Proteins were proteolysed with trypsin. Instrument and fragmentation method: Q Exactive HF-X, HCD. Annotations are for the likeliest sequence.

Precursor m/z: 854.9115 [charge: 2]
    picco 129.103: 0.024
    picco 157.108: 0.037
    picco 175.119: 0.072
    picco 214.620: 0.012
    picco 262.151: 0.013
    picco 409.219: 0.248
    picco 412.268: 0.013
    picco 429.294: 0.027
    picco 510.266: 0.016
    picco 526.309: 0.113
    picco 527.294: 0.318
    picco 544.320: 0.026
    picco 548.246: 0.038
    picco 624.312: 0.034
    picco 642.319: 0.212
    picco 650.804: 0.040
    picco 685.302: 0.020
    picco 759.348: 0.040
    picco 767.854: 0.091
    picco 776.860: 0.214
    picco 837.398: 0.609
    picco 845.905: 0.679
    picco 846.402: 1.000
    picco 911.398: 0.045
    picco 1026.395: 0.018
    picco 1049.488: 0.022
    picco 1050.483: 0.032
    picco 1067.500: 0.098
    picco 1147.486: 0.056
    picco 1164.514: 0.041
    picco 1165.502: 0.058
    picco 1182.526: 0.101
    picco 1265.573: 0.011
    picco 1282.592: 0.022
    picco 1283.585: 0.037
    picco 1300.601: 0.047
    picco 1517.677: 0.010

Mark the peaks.
846.402 precursor-NH3++, 845.905 precursor-H2O++, 527.294 b5, 409.219 y3, 776.860 y13++, 642.319 b6, 1182.526 y9, 1067.500 y8, 767.854 b13++, 175.119 y1, 1165.502 y9-NH3, 1300.601 b11, 911.398 y7, 1164.514 y9-H2O, 650.804 b11++, 759.348 b13-NH3++, 157.108 y1-H2O, 1283.585 b11-NH3, 624.312 b6-H2O, 1050.483 y8-NH3, 1049.488 y8-H2O, 1282.592 b11-H2O, 510.266 b5-NH3, 412.268 b4, 262.151 y2, 1517.677 b13-NH3

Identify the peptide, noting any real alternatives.
RAALDDRYHSDFSR
Probability: 99%
Lower-ranked matches: none found

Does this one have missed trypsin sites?
2, on the C-terminal side of R1 and R7.

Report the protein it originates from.
Scaffold attachment factor B1 (Safb, D3YXK2), residues 751 to 764.

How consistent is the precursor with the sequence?
That is an error of +0.4 ppm, since the calculated m/z is 854.9111.